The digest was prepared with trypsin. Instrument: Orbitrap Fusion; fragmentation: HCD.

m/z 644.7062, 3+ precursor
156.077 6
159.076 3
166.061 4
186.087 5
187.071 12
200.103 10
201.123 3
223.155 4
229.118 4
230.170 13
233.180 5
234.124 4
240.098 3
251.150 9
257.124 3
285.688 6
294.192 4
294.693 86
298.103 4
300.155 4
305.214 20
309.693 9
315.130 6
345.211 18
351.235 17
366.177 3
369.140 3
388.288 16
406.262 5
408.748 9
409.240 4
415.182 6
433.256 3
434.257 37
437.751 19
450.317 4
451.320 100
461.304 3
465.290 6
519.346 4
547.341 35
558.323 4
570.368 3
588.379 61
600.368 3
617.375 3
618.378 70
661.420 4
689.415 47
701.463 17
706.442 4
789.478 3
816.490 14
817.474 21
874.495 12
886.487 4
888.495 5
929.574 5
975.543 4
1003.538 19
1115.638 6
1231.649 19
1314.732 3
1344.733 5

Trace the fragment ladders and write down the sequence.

The precursor sits at m/z 644.7062 with charge 3+, so the neutral mass is 1931.097 Da.

y-ion ladder, read starting at the C-terminus, from H2O plus a proton (19.018):
y1 451.320: +432.302 = K(+304.21)
y2 588.379: +137.059 = H
y3 701.463: +113.084 = L/I
y4 816.490: +115.027 = D
y5 929.574: +113.084 = L/I
y? 1115.638: +186.064 = a gap that may be W, or A + D, or E + G (this step gives no order)
y? 1314.732: +199.094 = a gap that may be A + Q (this step gives no order)
From the end of the y ladder to the whole peptide (MH+): 617.37 = a gap, left open

b ladder, starting at 1.007 for a proton, read from the N-terminus:
b1 434.257: +433.250 = E with the terminal +304.21
b2 547.341: +113.084 = L/I
b3 618.378: +71.037 = A
b4 689.415: +71.037 = A
b5 817.474: +128.059 = Q
b6 874.495: +57.021 = G
b7 1003.538: +129.043 = E
b9 1231.649: +228.111 = a gap that may be D + L/I, or E + V, or M + P (this step gives no order)
b10 1344.733: +113.084 = L/I
What remains between the final b ion and the whole peptide (MH+, less water)? 569.36 = a gap that may be H + K(+304.21) (this step gives no order)

Peptide match [TMTpro]-ELAAQGELDLHK[TMTpro]; calc. mass 1931.097 Da. The masses do not tell L from I, so that choice is not read from the ladders.

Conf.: 99%
Identified fragments: {"int(GE-CO)": 159.076, "int(QG)": 186.087, "int(GE)": 187.071, "int(AQ)": 200.103, "int(LD-CO)": 201.123, "int(LH-CO)": 223.155, "int(LD)": 229.118, "int(LH)": 251.150, "int(AQG)": 257.124, "y2(2+)": 294.693, "int(GEL)": 300.155, "whole tag": 305.214, "int(QGE)": 315.130, "y3(2+)": 351.235, "int(DLH)": 366.177, "a1": 406.262, "y4(2+)": 408.748, "int(GELD)": 415.182, "b1": 434.257, "y1": 451.320, "y5(2+)": 465.290, "a2": 519.346, "b2": 547.341, "y7(2+)": 558.323, "y2-H2O": 570.368, "y2": 588.379, "b3-H2O": 600.368, "b3": 618.378, "a4": 661.420, "b4": 689.415, "y3": 701.463, "a5": 789.478, "y4": 816.490, "b5": 817.474, "b6": 874.495, "y5": 929.574, "a7": 975.543, "b7": 1003.538, "y7": 1115.638, "b9": 1231.649, "y9": 1314.732, "b10": 1344.733}